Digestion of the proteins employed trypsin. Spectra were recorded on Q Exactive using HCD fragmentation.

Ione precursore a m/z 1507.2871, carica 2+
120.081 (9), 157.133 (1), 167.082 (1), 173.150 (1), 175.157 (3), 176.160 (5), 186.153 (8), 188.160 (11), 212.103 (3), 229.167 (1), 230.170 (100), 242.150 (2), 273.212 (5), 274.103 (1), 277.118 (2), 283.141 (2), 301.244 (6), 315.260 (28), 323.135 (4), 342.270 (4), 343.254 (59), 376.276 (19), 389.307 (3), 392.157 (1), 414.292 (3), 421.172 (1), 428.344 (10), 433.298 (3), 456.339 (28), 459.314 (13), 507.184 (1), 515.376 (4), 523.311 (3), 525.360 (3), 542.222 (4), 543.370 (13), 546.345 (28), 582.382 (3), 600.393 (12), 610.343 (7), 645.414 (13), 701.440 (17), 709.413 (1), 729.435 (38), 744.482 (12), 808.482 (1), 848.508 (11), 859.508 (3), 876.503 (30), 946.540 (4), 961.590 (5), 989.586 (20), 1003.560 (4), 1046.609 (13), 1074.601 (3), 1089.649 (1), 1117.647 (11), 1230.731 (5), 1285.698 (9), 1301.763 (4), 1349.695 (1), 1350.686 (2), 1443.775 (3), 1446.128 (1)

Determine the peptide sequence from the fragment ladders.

Precursor (2+) at m/z 1507.2871: neutral mass 3012.560 Da.

Start at 19.018 (water plus a proton) and follow the y series from the C-terminus:
y1 376.276: +357.258 = K(+229.16)
y2 523.311: +147.035 = M(+15.99)
y3 610.343: +87.032 = S
y4 709.413: +99.070 = V
y5 808.482: +99.069 = V
y ion 1349.695: +541.213 = a gap that this step does not resolve
How far from the last y ion to MH+? 1663.87 = a gap that this step does not resolve

For the b series, read from the N-terminus and start from a proton (1.007):
b1 343.254: +342.247 = L/I with the terminal +229.16
b2 456.339: +113.085 = L/I
b3 543.370: +87.031 = S
b4 600.393: +57.023 = G
b5 729.435: +129.042 = E
b6 876.503: +147.068 = F
b7 989.586: +113.083 = L/I
b8 1046.609: +57.023 = G
b9 1117.647: +71.038 = A
b10 1230.731: +113.084 = L/I
b11 1301.763: +71.032 = A

The complement of y 1349.695 lies 363.12 from b 1301.763: a gap that this step does not resolve

These singly charged ions give only part of the sequence: [TMT6plex]-LLSGEFLGALA(363.12 Da)(541.213 Da)VVSM[Oxidation]K[TMT6plex]. L stands for leucine or isoleucine, which have the same mass.

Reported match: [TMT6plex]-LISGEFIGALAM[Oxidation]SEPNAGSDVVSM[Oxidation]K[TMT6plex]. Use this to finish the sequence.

363.12: M[Oxidation]SE, 363.110 by calculation
541.213: PNAGSD, 541.213 by calculation
The peptide's calculated mass is 3012.555 Da.

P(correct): 99%
What each peak is:
m/z 120.08: immonium F
m/z 212.10: PN internal
m/z 230.17: intact tag
m/z 242.15: IGA internal
m/z 274.10: SGE internal
m/z 277.12: EF internal
m/z 283.14: PNA internal
m/z 315.26: a1
m/z 343.25: b1
m/z 376.28: y1
m/z 421.17: SGEF internal
m/z 428.34: a2
m/z 456.34: b2
m/z 459.31: y2-CH4SO
m/z 515.38: a3
m/z 523.31: y2
m/z 525.36: b3-H2O
m/z 542.22: PNAGSD internal
m/z 543.37: b3
m/z 546.35: y3-CH4SO
m/z 582.38: b4-H2O
m/z 600.39: b4
m/z 610.34: y3
m/z 645.41: y4-CH4SO
m/z 701.44: a5
m/z 709.41: y4
m/z 729.44: b5
m/z 744.48: y5-CH4SO
m/z 808.48: y5
m/z 848.51: a6
m/z 859.51: y6-CH4SO
m/z 876.50: b6
m/z 946.54: y7-CH4SO
m/z 961.59: a7
m/z 989.59: b7
m/z 1003.56: y8-CH4SO
m/z 1046.61: b8
m/z 1074.60: y9-CH4SO
m/z 1089.65: a9
m/z 1117.65: b9
m/z 1230.73: b10
m/z 1285.70: y11-CH4SO
m/z 1301.76: b11
m/z 1349.70: y11